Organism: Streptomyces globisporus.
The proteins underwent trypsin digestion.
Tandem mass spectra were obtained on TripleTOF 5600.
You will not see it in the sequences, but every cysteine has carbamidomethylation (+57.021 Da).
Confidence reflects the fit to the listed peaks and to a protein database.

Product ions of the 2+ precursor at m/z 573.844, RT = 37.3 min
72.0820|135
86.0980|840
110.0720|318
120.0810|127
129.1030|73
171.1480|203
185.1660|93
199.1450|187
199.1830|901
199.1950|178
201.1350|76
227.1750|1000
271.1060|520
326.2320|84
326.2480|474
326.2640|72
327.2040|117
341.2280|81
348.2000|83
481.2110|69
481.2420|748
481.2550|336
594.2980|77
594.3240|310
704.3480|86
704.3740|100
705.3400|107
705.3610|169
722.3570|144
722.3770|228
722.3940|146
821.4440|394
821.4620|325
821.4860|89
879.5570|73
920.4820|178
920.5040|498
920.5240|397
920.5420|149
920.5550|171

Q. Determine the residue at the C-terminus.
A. Aspartate, symbol D.

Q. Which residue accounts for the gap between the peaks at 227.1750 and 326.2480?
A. Taking the difference yields 99.0730, in agreement with valine (V), residue mass 99.0684.

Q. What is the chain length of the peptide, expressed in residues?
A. Residues: 10.

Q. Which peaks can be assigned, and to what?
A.
y2 +HD 271.1060
y4 +PL 481.2420
y5 +L 594.3240
y6 +Q 722.3770
y7 +V 821.4440
y8 +V 920.5240
b2 +LL 227.1750
b3 +V 326.2480
y6-H2O 704.3740
y6-NH3 705.3610
a2 199.1830
VV-CO internal 171.1480
VV internal 199.1450
VVQ internal 327.2040
Imm-V 72.0820
Imm-L/I 86.0980
Imm-H 110.0720

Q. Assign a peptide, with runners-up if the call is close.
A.
1. LLVVQLPLHD, very strong, 99%

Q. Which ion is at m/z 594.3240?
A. The peak at m/z 594.3240 belongs to y5, i.e. the last 5 residues (LPLHD), charge 1+.

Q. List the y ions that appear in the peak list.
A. y2, y4, y5, y6, y7 and y8.

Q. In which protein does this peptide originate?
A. Serine/threonine phosphatase (SGL43_03956, A0ABM9H037), residues 395 to 404 (shared; other genes: 2).